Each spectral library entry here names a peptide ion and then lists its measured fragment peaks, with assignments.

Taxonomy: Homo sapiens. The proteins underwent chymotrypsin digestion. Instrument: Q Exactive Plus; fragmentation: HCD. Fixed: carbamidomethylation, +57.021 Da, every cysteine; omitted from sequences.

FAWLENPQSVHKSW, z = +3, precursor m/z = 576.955
[110.072, 7] (H immonium) | [120.081, 100] (F immonium)
[129.102, 20] | [130.065, 7]
[132.081, 5] | [136.076, 5]
[159.092, 59] (W immonium) | [170.060, 6]
[187.087, 6] (y1-H2O) | [188.071, 7]
[191.118, 39] (a2) | [205.097, 6] (y1)
[215.139, 6] (internal-LE-CO) | [219.113, 17] (b2)
[226.119, 6] (internal-PQ) | [243.134, 9] (internal-LE)
[255.149, 8] | [258.124, 8] (internal-AW)
[266.161, 8] (internal-HK) | [272.176, 20] (internal-WL-CO)
[292.129, 7] (y2) | [300.171, 10] (internal-WL)
[357.177, 5] (internal-LEN) | [405.192, 6] (b3)
[420.225, 8] (y3) | [429.213, 5] (internal-WLE)
[484.751, 18] (y8 2+) | [498.575, 4]
[541.772, 6] (y9 2+) | [557.284, 11] (y4)
[597.290, 5] (y10-H2O 2+) | [606.293, 5] (y10 2+)
[662.838, 10] (y11 2+) | [677.374, 6] (internal-PQSVHK)
[743.384, 8] (y6) | [755.878, 6] (y12 2+)
[809.418, 4] | [968.495, 18] (y8)
[1082.536, 6] (y9) | [1211.586, 6] (y10)
Chance of being right: 99%

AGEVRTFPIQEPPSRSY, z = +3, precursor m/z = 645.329
[101.071, 20] (a2) | [102.055, 15] (E immonium)
[110.072, 35] | [120.081, 24] (F immonium)
[129.102, 51] | [134.993, 16]
[136.076, 34] (Y immonium) | [156.076, 16]
[165.055, 15] | [176.020, 15]
[178.054, 22] | [182.081, 36] (y1)
[183.149, 18] | [187.144, 60]
[210.025, 34] | [215.139, 16]
[231.124, 72] | [251.106, 17] (y2-H2O)
[258.108, 12] (b3) | [302.150, 55]
[353.680, 51] (y6 2+) | [429.727, 29] (b8 2+)
[435.191, 35] | [569.327, 20]
[607.336, 22] | [609.301, 31] (y5)
[693.907, 19] | [706.352, 100] (y6)
[750.926, 16] | [761.395, 36] (b7)
[811.901, 12] | [835.386, 17]
[852.987, 13] | [853.489, 19]
[853.980, 14] | [943.538, 18] (a9)
[963.451, 21] (y8) | [971.531, 30] (b9)
[1058.635, 30] | [1228.634, 14] (b11)
Chance of being right: 99%

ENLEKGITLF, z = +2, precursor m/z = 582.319
[102.056, 9] (a1) | [110.072, 5]
[120.081, 100] (F immonium) | [129.102, 26]
[136.076, 6] | [143.118, 5]
[159.113, 17] | [166.086, 96] (y1)
[182.081, 7] | [187.144, 20] (internal-IT-CO)
[199.071, 6] | [215.139, 17] (internal-IT)
[226.082, 18] (b2-H2O) | [240.134, 6]
[244.093, 20] (b2) | [279.170, 24] (y2)
[311.171, 9] | [339.166, 13] (b3-H2O)
[357.177, 6] (b3) | [382.245, 10]
[400.256, 12] (internal-KGIT) | [434.233, 7] (b8-H2O 2+)
[468.209, 6] (b4-H2O) | [486.219, 5] (b4)
[495.329, 7] | [511.286, 7]
[513.340, 11] | [624.374, 6]
[642.384, 9] | [653.328, 10] (b6-H2O)
[671.335, 7] (b6) | [678.419, 6] (y6)
[766.408, 10] (b7-H2O) | [784.419, 6] (b7)
[807.459, 8] (y7) | [849.447, 21]
[850.438, 11] | [867.456, 18] (b8-H2O)
[885.468, 14] (b8) | [920.541, 7] (y8)
Chance of being right: 99%